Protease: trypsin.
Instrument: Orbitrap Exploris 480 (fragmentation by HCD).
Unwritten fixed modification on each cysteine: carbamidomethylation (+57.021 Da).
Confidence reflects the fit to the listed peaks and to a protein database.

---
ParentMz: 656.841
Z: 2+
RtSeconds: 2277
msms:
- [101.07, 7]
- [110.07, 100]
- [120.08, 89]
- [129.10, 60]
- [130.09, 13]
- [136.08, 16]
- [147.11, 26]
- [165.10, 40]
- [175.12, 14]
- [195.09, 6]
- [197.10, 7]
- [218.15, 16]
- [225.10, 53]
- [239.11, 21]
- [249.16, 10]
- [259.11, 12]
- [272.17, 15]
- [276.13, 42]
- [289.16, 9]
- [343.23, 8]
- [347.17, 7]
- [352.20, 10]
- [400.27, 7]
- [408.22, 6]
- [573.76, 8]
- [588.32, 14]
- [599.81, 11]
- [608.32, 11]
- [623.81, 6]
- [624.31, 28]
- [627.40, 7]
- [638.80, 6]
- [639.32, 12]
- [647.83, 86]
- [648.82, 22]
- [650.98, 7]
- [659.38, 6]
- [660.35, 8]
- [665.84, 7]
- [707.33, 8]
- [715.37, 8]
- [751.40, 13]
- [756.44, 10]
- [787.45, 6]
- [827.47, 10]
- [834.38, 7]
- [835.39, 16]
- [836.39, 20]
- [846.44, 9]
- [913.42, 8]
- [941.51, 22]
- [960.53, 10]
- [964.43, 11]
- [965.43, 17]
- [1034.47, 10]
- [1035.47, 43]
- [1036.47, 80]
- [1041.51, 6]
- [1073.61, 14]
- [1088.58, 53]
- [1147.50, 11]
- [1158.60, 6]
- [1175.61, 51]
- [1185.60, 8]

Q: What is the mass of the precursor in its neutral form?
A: Evaluating 2 × (m/z − 1.00728) gives 1311.667 Da.

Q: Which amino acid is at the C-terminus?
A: Arginine [R].

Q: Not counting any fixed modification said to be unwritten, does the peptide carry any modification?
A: None to report.

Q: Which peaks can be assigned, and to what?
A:
ion	m/z
y1 +R	175.12
y2 +P	272.17
y3 +K	400.27
y6 +ENI	756.44
y7 +A	827.47
y8 +N	941.51
y9 +F	1088.58
y10 +S	1175.61
b2 +HS	225.10
b8	913.42
b9 +K	1041.51
a2	197.10
parent-H2O²⁺	647.83
H immonium	110.07
F immonium	120.08

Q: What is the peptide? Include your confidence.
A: HSFNAENIKPR
Conf.: 99%
Other contenders: none

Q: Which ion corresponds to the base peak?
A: Ion H immonium is the peak at m/z 110.07: the immonium ion of histidine.